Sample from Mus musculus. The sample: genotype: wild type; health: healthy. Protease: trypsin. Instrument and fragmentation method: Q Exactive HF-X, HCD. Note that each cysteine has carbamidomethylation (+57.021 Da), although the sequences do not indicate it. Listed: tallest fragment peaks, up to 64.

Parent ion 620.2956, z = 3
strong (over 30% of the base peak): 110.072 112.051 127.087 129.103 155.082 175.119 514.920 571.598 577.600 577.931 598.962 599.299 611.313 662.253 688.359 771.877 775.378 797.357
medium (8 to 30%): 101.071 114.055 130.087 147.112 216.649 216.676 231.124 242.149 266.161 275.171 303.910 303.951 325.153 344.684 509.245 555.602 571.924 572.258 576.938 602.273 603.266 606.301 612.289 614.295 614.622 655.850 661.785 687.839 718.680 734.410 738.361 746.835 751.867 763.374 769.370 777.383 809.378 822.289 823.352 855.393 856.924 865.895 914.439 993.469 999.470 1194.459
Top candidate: KHTGIKPFQCPDCDR - confident
Monoisotopic mass: 1857.8614 Da
Mass error: +1.9 ppm
Residues whose order the peaks leave open: G4-I5, P7-Q9, P11-D14
Explained peaks: {"imm(Q)": 101.071, "imm(H)": 110.072, "y1": 175.119, "b2": 266.161, "y14(3+)": 577.600, "y14(3+) M+1": 577.931, "precursor-18(3+)": 614.295, "precursor-17(3+)": 614.622, "y10(2+)": 661.785, "y5": 662.253, "y12(2+)": 746.835, "y13(2+)": 797.357, "y6": 822.289, "y14(2+)": 865.895, "y9": 1194.459}